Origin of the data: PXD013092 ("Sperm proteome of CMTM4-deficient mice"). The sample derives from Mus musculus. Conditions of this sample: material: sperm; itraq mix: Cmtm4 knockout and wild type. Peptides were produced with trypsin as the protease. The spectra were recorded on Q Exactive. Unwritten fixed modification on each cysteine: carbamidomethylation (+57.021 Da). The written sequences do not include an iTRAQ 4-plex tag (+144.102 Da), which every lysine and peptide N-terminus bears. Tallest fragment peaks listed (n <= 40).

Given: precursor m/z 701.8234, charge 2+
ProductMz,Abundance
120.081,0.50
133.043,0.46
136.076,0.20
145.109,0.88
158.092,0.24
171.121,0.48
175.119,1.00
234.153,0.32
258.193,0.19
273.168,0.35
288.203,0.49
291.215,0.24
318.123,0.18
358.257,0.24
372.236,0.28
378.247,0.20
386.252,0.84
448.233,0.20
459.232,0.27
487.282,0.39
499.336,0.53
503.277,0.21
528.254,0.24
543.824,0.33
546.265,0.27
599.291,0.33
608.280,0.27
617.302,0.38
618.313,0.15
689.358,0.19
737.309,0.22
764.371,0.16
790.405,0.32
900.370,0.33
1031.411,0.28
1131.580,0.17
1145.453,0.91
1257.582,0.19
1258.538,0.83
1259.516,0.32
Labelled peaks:
- 175.119: y(1) +R
- 448.233: y(3) +LC
- 737.309: y(5) +CE
- 900.370: y(6) +Y
- 1031.411: y(7) +M
- 1145.453: y(8) +N
- 258.193: b(1) +I
- 372.236: b(2) +N
- 503.277: b(3) +M
- 158.092: y(1)-NH3
- 318.123: y(2)-NH3
- 133.043: Imm-C(cam)
- 136.076: Imm-Y
- 145.109: cleaved tag
Top candidate: INMYCELCR (confidence 0.99)
PTMs: only the fixed ones | Calculated monoisotopic mass: 1401.6325 Da | Precursor error: -0.2 ppm | Explained intensity: 38% | Bond coverage: 6 of 8 | Measured neutral mass: 1401.632 Da | Order taken from the database: C5-E6, L7-C8